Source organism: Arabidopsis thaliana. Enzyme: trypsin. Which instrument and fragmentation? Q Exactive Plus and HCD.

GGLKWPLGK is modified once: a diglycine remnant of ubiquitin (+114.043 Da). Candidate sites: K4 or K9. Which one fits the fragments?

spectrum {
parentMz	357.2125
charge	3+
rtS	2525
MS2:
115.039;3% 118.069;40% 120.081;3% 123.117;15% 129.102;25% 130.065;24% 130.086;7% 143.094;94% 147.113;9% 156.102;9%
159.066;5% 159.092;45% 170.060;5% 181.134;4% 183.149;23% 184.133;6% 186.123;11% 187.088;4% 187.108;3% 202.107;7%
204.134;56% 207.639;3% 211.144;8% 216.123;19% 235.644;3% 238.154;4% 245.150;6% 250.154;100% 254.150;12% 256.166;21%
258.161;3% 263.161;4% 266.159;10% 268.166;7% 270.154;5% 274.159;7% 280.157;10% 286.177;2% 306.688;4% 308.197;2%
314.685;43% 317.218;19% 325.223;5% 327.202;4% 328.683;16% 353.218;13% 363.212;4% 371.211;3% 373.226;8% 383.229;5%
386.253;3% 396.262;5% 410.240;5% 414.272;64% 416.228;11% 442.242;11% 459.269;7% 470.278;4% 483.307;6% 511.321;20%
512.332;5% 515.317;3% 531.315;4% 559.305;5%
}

ion(s): y2 at 204.134, y3 at 317.218 and y4 at 414.272 | fits: K4 | does not fit: K9. The site is K4, and the peptide is written GGLK(gg)WPLGK.

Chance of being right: 90%
Peak assignments:
y1 +K	147.113
y2 +G	204.134
y3 +L	317.218
y4 +P	414.272
y4^2	207.639
b4	470.278
b4^2	235.644
b5^2 +W	328.683
y1-18	129.102
y1-17	130.086
y2-18	186.123
y2-17	187.108
y4-18	396.262
internal-PLG	268.166
immonium W	159.092